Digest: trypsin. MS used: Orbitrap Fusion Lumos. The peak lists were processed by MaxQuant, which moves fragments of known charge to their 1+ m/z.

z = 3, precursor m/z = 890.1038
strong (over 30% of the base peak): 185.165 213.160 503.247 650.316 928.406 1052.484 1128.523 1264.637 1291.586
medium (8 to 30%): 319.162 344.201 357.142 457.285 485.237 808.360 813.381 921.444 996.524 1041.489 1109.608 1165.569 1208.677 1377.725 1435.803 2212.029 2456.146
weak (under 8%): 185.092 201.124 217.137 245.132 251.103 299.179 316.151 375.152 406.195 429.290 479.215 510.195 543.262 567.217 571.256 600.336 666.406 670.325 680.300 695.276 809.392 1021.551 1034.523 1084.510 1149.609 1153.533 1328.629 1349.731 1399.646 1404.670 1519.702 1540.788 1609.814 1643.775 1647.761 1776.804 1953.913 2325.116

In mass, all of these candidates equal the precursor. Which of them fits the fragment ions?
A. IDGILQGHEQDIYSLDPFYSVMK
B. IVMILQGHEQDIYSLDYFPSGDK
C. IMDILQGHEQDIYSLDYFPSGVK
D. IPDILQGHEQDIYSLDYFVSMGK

Option B. Tally of matched b and y ions: 0 for A, 24 for B, 3 for C and 1 for D.

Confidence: 99%
Annotation:
y_5 503.247
b_11 1264.637
y_8 928.406
y_10 1128.523
a_2 185.165
b_2 213.160
y_11 1291.586
y_6 650.316
b_12 1377.725
y_7 813.381
y_9 1041.489
b_3 344.201
y_21 2456.146
int PSGD 357.142
y_5-H2O 485.237
y_19 2212.029
b_4 457.285
y_3 319.162
int MI-CO 217.137
y_4 406.195
int SL 201.124
y_20 2325.116
b_10 1149.609
y_12 1404.670
y_13 1519.702
int MI 245.132
y_15 1776.804
b_13 1540.788
int DIYS 479.215
int YS 251.103
a_12 1349.731
b_14-H2O 1609.814
int SLD 316.151
b_9 1021.551
int PS 185.092
int HEQD 510.195
y_14 1647.761
a_4 429.290